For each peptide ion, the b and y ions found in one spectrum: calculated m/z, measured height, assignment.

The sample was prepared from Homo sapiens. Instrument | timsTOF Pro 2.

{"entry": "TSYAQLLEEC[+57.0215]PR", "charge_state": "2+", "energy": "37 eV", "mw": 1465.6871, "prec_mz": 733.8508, "ions": [[272.172,210,"y2"],[352.150,234,"b3"],[423.187,735,"b4"],[432.202,361,"y3"],[551.246,299,"b5"],[561.245,302,"y4"],[664.330,530,"b6"],[690.288,750,"y5"],[777.414,145,"b7"],[803.372,1000,"y6"],[906.457,174,"b8"],[916.456,884,"y7"],[1035.499,153,"b9"],[1044.514,326,"y8"],[1115.551,389,"y9"],[1278.615,106,"y10"]]}

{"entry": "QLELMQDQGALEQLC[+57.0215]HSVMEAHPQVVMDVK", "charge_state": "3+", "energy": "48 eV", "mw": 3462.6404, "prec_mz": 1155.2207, "ions": [[371.193,477,"b3"],[484.277,587,"b4"],[858.403,550,"b7"],[915.497,725,"y8"],[986.461,789,"b8"],[990.479,1000,"y17(2+)"],[1175.571,890,"y20(2+)"]]}

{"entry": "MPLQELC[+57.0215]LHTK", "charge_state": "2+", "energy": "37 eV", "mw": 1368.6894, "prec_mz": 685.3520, "ions": [[248.160,883,"y2"],[342.185,900,"b3"],[385.219,525,"y3"],[470.243,975,"b4"],[658.334,867,"y5"],[712.370,850,"b6"],[771.418,800,"y6"],[900.461,1000,"y7"],[1028.519,825,"y8"],[1122.543,775,"b9"],[1141.603,608,"y9"],[1238.656,608,"y10"]]}

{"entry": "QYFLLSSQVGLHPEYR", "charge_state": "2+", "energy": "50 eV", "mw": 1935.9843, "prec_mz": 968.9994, "ions": [[292.129,874,"b2"],[338.182,880,"y2"],[439.198,487,"b3"],[467.225,177,"y3"],[552.282,595,"b4"],[564.278,816,"y4"],[665.366,766,"b5"],[701.337,626,"y5"],[752.398,538,"b6"],[814.421,240,"y6"],[839.430,443,"b7"],[871.442,703,"y7"],[967.488,348,"b8"],[970.510,354,"y8"],[1098.569,374,"y9"],[1185.601,1000,"y10"],[1236.662,304,"b11"],[1272.633,234,"y11"],[1373.721,652,"b12"],[1385.717,367,"y12"]]}

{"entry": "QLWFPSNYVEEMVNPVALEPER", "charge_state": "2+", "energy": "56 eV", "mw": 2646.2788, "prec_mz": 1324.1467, "ions": [[401.214,1000,"y3"],[428.229,422,"b3"],[530.257,539,"y4"],[575.298,520,"b4"],[643.341,506,"y5"],[672.350,662,"b5"],[714.378,312,"y6"],[910.499,591,"y8"],[1024.542,864,"y9"],[1036.489,571,"b8"],[1254.651,506,"y11"],[1264.600,539,"b10"],[1383.694,455,"y12"]]}

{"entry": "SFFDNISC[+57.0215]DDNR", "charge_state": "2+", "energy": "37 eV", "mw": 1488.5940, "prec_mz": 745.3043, "ions": [[235.108,91,"b2"],[289.162,111,"y2"],[382.176,120,"b3"],[404.189,139,"y3"],[497.203,130,"b4"],[519.216,149,"y4"],[611.246,120,"b5"],[679.246,74,"y5"],[724.330,107,"b6"],[766.278,1000,"y6"],[879.362,273,"y7"],[993.405,91,"y8"],[1108.432,107,"y9"],[1255.501,51,"y10"]]}

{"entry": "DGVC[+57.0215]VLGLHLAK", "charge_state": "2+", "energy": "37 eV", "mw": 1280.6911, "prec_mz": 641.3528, "ions": [[272.124,245,"b3"],[432.155,277,"b4"],[468.293,672,"y4"],[531.223,308,"b5"],[581.377,597,"y5"],[638.398,767,"y6"],[751.482,1000,"y7"],[814.413,273,"b8"],[850.551,577,"y8"],[1010.582,451,"y9"],[1064.556,407,"b10"],[1109.650,111,"y10"],[1135.593,277,"b11"]]}